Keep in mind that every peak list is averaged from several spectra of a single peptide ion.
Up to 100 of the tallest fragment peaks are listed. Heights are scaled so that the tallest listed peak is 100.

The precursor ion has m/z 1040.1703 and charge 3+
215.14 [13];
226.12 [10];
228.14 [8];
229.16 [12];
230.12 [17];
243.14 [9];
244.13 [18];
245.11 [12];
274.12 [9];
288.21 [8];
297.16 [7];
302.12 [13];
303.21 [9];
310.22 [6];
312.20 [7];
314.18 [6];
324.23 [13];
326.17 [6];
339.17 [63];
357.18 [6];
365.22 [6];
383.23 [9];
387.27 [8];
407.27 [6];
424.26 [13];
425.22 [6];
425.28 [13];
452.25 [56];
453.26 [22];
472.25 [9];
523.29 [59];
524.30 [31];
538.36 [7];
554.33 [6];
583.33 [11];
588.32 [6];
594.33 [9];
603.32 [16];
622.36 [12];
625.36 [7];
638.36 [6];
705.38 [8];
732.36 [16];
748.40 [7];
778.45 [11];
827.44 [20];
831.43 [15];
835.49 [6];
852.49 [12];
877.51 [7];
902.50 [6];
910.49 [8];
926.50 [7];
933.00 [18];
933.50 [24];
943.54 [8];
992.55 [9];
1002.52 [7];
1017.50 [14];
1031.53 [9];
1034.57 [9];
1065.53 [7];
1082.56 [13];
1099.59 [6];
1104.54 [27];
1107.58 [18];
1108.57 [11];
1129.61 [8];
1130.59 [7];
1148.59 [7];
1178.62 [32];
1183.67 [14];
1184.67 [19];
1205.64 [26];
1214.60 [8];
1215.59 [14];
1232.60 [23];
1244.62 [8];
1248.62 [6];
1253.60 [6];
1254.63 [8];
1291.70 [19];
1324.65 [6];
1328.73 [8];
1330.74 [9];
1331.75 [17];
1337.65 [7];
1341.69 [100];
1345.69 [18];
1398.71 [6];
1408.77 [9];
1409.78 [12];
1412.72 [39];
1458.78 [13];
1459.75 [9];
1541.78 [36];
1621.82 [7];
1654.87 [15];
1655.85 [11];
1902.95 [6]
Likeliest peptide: Q(-17.03)VQLAVTNNDENSTYLIQSWVENADGVK
Confidence: 99%
Molecular formula: C135H208N36O49; Matched intensity: 32%; Cleavages seen: 14 of 27
Marked peaks:
y2-NH3 229.16
y3 303.21
b3 339.17
a4 424.26
b4 452.25
b4+i 453.26
b5 523.29
b5+i 524.30
y6 603.32
b6 622.36
y7 732.36
y8 831.43
y9 1017.50
y10 1104.54
y11-H2O 1214.60
y11-NH3 1215.59
y11 1232.60
y12 1345.69
y13 1458.78
y14 1621.82

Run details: Species of origin: Escherichia coli. Spectra were acquired by HCD fragmentation.